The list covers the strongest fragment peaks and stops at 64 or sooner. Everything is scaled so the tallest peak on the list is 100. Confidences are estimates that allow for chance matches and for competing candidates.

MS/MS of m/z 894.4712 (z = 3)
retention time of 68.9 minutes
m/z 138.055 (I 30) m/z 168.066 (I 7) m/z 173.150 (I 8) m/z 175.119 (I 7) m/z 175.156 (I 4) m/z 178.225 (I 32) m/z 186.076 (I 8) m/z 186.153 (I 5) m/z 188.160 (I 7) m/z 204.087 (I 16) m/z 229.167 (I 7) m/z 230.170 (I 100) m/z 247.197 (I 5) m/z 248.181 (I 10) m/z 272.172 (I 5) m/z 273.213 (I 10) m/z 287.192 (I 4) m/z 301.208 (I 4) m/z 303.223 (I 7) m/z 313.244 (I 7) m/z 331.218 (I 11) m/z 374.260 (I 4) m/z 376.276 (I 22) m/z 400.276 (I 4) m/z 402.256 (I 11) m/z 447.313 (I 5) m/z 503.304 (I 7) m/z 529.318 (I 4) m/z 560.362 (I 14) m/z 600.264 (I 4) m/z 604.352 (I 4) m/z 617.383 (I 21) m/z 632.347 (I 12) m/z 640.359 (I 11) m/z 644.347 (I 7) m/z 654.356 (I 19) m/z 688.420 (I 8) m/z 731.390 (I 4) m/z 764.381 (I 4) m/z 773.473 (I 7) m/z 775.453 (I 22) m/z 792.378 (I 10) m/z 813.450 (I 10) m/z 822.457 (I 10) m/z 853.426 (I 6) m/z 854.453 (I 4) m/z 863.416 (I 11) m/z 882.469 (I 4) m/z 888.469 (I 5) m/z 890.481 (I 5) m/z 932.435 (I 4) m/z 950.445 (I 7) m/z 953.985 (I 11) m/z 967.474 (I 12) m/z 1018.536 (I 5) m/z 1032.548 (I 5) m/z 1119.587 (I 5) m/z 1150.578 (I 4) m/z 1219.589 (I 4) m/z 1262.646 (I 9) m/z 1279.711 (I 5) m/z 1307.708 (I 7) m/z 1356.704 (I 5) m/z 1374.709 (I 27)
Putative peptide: [+229.1629]-TATEC[+57.0215]ASK[+229.1629]PGTTQDSAGPSK[+229.1629]
Reliability: 99%
Other possibilities: none
Calculated mass: 2680.3946 Da; Backbone bonds with an ion: 17 of 19; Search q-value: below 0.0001; From protein: Replication termination factor 2 (Rtf2, Q99K95); Organism: Mus musculus; Measured neutral mass: 2680.392 Da
Peak labels: cleaved tag = 230.17; y(3)-NH3++ = 272.17; a(1) = 303.22; b(1) = 331.22; a(2) = 374.26; y(1) = 376.28; b(2) = 402.26; b(3) = 503.30; y(3) = 560.36; int(PGTTQD) = 600.26; a(4) = 604.35; y(4) = 617.38; b(4) = 632.35; b(8)++ = 654.36; y(5) = 688.42; b(10)++ = 731.39; a(5) = 764.38; y(6) = 775.45; b(5) = 792.38; b(6) = 863.42; precursor-H2O+++ = 888.47; y(7) = 890.48; b(7)-H2O = 932.44; b(7) = 950.45; b(14)++ = 953.99; y(8) = 1018.54; y(9) = 1119.59; a(8) = 1279.71; b(8) = 1307.71; y(12)-H2O = 1356.70; y(12) = 1374.71

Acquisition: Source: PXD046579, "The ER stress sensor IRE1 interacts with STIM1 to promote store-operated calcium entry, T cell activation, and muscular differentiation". The biological material was derived from Mus musculus. Experimental condition: strain: mouse embryonic fibroblasts; material: cells; medium: 25 mM glucose medium; extract: Fe-NTA phosphopeptide enrichment; mixed genotypes: IRE1 knockout and IRE1 knockout with IRE1-HA re-expression. The digest was prepared with trypsin. Acquired on Orbitrap Fusion Lumos with HCD.